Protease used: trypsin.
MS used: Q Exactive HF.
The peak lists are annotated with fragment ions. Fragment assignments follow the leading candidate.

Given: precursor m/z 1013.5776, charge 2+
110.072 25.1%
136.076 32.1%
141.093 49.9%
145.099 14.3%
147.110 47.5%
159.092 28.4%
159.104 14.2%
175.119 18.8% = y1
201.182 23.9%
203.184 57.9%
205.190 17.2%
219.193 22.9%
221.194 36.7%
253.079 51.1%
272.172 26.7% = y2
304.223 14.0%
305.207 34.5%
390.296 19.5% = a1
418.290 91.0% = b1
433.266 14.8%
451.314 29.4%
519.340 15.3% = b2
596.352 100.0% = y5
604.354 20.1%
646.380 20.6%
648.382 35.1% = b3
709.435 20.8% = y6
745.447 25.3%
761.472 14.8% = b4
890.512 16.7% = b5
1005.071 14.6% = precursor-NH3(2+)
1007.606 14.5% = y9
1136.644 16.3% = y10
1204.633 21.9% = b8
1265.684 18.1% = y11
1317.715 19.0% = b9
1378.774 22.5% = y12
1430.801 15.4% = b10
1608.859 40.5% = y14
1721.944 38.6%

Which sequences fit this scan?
{"[iTRAQ8plex]-LTELEENAIIPLNPR": "99%"}

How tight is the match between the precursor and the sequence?
Computed m/z 1013.5779, giving -0.3 ppm error.

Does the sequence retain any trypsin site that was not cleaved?
None were missed.